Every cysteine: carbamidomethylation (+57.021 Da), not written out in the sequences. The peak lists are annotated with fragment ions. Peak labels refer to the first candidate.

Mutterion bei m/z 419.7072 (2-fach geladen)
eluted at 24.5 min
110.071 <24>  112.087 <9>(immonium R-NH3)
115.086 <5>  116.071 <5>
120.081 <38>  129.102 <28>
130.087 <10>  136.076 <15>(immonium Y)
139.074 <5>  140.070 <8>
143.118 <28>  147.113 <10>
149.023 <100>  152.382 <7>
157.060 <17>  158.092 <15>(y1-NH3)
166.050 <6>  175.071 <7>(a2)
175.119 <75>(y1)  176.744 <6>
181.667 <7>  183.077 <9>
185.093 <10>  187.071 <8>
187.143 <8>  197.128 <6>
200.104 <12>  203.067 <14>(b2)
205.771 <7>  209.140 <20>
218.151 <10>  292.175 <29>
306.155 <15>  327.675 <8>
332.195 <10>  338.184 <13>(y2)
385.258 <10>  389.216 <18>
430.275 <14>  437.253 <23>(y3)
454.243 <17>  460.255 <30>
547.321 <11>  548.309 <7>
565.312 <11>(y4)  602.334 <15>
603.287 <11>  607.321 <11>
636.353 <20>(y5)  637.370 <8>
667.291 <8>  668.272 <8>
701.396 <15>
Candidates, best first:
1) SDAQVYR (very strong)
Precursor mass error: +2.1 ppm
Intensity explained: 24%
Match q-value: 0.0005
Observed mass: 837.400 Da
Order not shown by the fragments: S1-D2

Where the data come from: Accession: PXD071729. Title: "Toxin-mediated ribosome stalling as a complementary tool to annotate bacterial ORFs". The sample was obtained from Mycobacterium tuberculosis H37Rv. The study uses induction of the ribosome-stalling toxin VapC4 in Mycobacterium tuberculosis to find newly synthesized proteins and help annotate open reading frames. A vapC4 expression plasmid was induced (or not) with anhydrotetracycline in a parental strain and a vapBC4 deletion strain, and nascent proteins were labelled and enriched. Digestion: trypsin. Data were collected on Orbitrap Eclipse.